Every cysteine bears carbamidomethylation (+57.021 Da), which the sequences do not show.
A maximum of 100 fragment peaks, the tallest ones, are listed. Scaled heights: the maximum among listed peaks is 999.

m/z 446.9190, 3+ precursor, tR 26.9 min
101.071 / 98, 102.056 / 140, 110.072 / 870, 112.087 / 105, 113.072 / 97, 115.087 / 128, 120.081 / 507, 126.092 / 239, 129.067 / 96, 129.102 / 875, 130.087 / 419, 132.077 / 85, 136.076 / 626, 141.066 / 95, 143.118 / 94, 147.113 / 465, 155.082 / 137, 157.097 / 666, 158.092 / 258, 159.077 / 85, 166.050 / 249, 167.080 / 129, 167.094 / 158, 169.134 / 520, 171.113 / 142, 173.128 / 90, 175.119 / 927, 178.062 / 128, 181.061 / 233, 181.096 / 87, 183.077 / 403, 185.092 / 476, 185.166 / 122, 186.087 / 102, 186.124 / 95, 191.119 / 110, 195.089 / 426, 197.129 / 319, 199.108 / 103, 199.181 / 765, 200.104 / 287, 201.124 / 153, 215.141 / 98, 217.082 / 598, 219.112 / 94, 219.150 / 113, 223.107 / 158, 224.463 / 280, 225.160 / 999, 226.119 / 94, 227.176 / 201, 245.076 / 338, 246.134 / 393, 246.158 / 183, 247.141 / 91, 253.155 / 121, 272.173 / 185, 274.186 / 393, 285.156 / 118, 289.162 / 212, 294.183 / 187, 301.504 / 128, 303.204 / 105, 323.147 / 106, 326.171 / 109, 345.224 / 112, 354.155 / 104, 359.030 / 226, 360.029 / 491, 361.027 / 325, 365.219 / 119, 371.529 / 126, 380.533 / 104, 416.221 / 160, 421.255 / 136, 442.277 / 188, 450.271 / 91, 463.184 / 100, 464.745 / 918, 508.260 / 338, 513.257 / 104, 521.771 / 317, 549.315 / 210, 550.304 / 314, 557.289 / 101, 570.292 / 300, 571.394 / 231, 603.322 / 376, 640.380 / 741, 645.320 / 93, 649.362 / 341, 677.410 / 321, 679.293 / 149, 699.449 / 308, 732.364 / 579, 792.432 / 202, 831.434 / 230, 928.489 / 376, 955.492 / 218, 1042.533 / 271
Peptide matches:
- ILPSPVEGKENR - 99%
Modified residues: none
Calculated monoisotopic mass: 1337.7303 Da
Mass error: +3.6 ppm
Intensity explained: 21%
Cleavages seen: 8 of 11
Precursor neutral mass: 1337.735 Da
Order not shown by the fragments: G8-E10
Identified fragments: 175.119 (y1); 289.162 (y2); 603.322 (y5); 732.364 (y6); 831.434 (y7); 416.221 (y7^2); 928.489 (y8); 464.745 (y8^2); 508.260 (y9^2); 371.529 (y10^3); 227.176 (b2); 158.092 (y1-NH3); 199.181 (a2); 102.056 (imm E); 112.087 (imm R-NH3)

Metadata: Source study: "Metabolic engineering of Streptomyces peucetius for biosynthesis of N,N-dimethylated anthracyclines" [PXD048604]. Species of origin: Streptomyces peucetius subsp. caesius. The peptides result from digestion with trypsin. Fragmentation: HCD; instrument: Q Exactive HF.